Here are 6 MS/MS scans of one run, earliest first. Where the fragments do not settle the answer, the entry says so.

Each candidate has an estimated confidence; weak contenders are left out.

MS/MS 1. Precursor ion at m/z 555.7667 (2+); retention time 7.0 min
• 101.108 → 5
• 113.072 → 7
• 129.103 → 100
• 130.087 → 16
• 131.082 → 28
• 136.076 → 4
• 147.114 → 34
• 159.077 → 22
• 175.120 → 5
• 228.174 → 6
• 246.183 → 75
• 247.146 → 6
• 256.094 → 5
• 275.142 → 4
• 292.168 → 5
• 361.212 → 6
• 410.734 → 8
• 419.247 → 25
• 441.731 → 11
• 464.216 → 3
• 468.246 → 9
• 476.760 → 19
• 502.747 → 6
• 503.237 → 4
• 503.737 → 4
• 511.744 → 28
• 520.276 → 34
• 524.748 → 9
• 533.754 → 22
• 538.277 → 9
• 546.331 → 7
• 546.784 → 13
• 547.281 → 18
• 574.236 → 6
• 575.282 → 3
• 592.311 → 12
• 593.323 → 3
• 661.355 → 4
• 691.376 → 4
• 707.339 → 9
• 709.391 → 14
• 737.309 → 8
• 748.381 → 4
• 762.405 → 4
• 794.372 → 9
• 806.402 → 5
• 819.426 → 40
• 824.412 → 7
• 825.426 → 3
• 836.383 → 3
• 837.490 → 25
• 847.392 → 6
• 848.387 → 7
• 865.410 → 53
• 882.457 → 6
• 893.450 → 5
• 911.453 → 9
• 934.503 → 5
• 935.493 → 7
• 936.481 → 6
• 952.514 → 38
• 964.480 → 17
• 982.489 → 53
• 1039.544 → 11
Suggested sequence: unidentified

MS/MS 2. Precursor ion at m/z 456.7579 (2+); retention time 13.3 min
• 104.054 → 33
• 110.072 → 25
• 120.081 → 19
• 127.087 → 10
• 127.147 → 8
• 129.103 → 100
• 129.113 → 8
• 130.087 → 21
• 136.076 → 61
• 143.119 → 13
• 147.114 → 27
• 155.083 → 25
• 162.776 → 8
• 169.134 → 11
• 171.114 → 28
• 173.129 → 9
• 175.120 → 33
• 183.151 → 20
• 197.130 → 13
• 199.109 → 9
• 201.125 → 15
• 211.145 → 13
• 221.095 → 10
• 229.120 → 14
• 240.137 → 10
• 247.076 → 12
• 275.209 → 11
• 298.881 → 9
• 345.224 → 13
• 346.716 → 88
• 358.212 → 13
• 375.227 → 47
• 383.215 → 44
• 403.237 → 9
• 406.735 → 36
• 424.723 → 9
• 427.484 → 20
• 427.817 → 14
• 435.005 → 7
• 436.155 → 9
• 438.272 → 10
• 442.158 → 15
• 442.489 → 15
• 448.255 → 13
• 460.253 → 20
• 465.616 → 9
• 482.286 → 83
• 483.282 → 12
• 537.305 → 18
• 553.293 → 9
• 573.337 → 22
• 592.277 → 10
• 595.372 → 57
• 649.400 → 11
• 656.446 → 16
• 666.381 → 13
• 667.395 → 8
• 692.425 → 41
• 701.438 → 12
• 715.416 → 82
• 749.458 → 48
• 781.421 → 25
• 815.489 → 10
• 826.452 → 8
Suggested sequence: YGPLVHAR (95%)
Formula: C42H65N13O10
Share of listed intensity explained: 34%
Matched peaks: [(346.716, "y6(2+)"), (482.286, "y4"), (136.076, "immonium Y"), (595.372, "y5"), (375.227, "y7(2+)"), (383.215, "y3"), (692.425, "y6"), (175.120, "y1"), (110.072, "immonium H"), (221.095, "b2"), (129.113, "immonium R")]

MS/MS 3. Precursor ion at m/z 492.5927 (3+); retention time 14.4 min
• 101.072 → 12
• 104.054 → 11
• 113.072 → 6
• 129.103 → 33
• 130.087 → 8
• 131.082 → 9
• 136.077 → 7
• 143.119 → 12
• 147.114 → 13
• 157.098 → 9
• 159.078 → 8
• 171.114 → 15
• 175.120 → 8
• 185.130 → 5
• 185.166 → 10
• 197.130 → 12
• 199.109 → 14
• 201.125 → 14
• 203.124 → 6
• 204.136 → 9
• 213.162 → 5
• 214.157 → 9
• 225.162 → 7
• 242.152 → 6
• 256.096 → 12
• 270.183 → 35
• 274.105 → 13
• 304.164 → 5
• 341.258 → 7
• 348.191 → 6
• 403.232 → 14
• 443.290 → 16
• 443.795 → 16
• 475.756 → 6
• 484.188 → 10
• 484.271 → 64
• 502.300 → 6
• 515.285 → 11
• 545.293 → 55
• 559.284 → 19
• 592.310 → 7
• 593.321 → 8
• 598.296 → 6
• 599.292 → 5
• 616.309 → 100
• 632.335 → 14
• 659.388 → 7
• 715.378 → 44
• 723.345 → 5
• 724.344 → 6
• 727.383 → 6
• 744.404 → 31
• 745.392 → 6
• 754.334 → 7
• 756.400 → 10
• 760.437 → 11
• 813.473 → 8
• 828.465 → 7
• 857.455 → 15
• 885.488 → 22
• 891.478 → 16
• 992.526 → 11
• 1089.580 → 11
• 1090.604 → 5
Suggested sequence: no confident match
Seems to contain ions of: VGLVGPNGSGK (2+, m/z 492.78): y1 147.114, b2 157.098, y2 204.136, b3 270.183, y4 348.191, y6 559.284, y7 616.309, y8 715.378

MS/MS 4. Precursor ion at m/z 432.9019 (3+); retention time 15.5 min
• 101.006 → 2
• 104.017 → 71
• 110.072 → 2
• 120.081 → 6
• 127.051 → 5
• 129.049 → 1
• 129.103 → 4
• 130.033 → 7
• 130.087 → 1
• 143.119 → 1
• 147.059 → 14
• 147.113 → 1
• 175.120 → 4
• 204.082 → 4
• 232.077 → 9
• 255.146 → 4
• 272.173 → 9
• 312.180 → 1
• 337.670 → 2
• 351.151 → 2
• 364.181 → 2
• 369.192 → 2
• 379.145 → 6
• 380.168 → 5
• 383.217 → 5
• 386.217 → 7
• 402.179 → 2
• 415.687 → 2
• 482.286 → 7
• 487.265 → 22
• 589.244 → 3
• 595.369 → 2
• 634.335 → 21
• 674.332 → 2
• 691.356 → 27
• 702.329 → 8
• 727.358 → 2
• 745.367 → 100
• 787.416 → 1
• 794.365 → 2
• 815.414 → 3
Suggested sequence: not identified

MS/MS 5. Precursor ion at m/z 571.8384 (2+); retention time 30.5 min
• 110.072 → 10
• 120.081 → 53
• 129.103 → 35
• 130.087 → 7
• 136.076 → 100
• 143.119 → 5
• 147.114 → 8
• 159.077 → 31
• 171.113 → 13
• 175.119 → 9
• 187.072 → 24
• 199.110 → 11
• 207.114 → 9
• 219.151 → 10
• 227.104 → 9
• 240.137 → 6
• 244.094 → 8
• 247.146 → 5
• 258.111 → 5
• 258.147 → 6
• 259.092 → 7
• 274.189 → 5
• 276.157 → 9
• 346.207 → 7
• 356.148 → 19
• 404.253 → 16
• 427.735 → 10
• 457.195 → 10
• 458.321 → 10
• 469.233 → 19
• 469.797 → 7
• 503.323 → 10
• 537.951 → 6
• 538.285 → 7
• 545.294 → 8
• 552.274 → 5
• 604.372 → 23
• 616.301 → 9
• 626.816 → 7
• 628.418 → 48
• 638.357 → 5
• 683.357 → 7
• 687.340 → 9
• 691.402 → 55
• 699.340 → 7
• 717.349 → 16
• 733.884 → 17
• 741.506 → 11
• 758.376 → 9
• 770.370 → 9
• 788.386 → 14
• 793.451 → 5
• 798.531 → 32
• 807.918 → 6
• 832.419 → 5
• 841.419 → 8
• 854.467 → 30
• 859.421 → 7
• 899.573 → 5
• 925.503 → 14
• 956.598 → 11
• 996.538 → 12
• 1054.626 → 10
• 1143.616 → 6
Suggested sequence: DAGTGLGLAIVR (90%)
Formula: C49H87N15O16
Share of listed intensity explained: 21%
Source protein: histidine kinase (C3Y92_19780, A0A4P6HR89)
Matched peaks: [(628.418, "y6"), (798.531, "y8"), (159.077, "a2"), (187.072, "b2"), (741.506, "y7"), (956.598, "y10"), (175.119, "y1"), (244.094, "b3"), (469.797, "y10-H2O(2+)"), (274.189, "y2"), (899.573, "y9")]

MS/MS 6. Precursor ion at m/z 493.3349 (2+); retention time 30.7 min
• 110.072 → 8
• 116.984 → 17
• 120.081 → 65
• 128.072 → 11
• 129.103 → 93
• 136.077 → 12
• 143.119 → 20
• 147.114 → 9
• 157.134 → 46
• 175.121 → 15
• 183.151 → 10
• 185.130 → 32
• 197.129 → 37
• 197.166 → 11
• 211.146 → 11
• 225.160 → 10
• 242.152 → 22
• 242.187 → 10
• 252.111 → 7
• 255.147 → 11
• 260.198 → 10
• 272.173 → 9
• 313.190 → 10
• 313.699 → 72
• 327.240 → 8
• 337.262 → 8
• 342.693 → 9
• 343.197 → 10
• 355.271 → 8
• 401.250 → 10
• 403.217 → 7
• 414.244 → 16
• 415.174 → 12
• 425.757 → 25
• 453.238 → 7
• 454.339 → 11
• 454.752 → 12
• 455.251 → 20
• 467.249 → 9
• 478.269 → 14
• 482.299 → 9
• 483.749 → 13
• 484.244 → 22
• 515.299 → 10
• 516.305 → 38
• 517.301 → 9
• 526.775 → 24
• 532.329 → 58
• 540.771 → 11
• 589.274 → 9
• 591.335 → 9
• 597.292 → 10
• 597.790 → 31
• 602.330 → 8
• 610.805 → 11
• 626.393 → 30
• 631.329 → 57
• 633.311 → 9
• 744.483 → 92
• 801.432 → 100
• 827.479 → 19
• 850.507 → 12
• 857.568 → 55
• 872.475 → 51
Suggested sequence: KLIVPFLR (75%)
Matched peaks: [(744.483, "y6"), (120.081, "immonium F"), (532.329, "y4"), (857.568, "y7"), (175.121, "y1"), (454.339, "b4"), (225.160, "b2-NH3"), (242.187, "b2"), (515.299, "y4-NH3"), (355.271, "b3"), (337.262, "b3-H2O")]
Likely interfering peptide: LAGIDLMPR (2+, m/z 493.28): b2 185.130, b3 242.152, y2 272.173, y3 403.217, y5 631.329, y7 801.432, y8 872.475

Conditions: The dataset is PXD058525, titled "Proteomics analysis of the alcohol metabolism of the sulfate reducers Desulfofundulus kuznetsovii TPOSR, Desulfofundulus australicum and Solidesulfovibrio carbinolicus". Recorded for this sample: material: cells; genotype: wild type; treatment: electron donor: methanol; dose: 20 mM; medium: sulfate basal medium with cobalt and vitamin B12; time: mid-exponential phase. The peptides result from digestion with trypsin. Fragmentation by HCD; spectra measured on Orbitrap Exploris 480.